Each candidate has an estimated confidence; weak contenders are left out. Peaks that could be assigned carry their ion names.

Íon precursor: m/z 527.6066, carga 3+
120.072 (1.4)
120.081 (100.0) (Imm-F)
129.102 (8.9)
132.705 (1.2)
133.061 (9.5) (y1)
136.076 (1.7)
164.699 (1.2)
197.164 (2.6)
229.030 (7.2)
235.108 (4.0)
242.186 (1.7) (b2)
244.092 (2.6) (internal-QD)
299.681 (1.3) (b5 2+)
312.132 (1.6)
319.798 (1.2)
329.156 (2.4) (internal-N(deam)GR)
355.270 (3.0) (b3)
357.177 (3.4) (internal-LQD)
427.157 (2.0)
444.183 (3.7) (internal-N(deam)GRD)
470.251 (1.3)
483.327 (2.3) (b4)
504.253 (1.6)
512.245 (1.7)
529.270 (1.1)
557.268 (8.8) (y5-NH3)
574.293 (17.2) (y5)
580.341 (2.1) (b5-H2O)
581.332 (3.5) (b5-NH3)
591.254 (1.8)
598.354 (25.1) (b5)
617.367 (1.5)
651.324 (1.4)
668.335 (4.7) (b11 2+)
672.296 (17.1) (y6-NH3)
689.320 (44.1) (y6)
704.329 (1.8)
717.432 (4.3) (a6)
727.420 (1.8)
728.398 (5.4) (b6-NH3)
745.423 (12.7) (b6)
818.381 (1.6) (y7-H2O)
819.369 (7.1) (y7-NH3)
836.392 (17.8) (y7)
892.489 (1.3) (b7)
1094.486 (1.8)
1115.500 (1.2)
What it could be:
#1 KLLQDFFN(deam)GRDLN: 0.99
PTMs: deamidation on N8
Chemical formula: C71H109N19O22
Precursor mass error: -0.9 ppm
Share of listed intensity explained: 86%
Backbone bonds with an ion: 9 of 12
Protein: Heat shock 70 kDa protein 1A (HSPA1A, P0DMV8)
Residues: 348-360
Order taken from the database: K1-L2, G9-D11

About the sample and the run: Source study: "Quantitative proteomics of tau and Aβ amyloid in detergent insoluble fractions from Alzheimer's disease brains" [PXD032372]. The biological source of the sample is Homo sapiens. Recorded for this sample: material: frontal cortex; clinical group: Alzheimer's disease. Protease for the digest: Lys-N. Mass spectrometer Orbitrap Eclipse, fragmentation HCD.